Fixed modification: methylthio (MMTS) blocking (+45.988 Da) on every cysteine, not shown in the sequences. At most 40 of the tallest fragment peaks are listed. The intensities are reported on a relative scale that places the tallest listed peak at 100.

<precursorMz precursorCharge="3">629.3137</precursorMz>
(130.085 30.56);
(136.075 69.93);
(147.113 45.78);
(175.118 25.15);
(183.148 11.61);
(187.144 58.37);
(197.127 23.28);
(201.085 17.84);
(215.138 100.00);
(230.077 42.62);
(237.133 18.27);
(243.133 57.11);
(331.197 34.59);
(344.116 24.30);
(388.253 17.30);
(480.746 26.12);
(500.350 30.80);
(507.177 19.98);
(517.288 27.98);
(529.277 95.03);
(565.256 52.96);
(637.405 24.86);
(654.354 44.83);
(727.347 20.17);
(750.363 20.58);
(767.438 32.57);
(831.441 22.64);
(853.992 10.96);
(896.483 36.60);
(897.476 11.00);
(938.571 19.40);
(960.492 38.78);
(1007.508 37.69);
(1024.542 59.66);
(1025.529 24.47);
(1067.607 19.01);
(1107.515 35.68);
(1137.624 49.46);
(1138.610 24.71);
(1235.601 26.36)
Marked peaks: 130.085 -> y1-NH3, 136.075 -> immonium Y, 147.113 -> y1, 215.138 -> a2, 230.077 -> ND internal, 243.133 -> b2, 388.253 -> y3, 654.354 -> y5, 767.438 -> y6, 896.483 -> y7, 1007.508 -> y8-NH3, 1024.542 -> y8, 1137.624 -> y9
Hits:
  IENDNYIQEIHELQK (confidence 0.99)
PTMs: none | Theoretical neutral mass: 1884.9218 Da | Cleavages seen: 8 of 14 | Source protein: Protein SSD1 (SSD1, P24276) | Location: 1208-1222 | Observed mass: 1884.919 Da

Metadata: Source organism: Saccharomyces cerevisiae. Sample conditions: material: whole cell lysate, affinity pulldown eluate; medium: YPD; time: mid-exponential phase. Digested with trypsin. Which instrument? Q Exactive.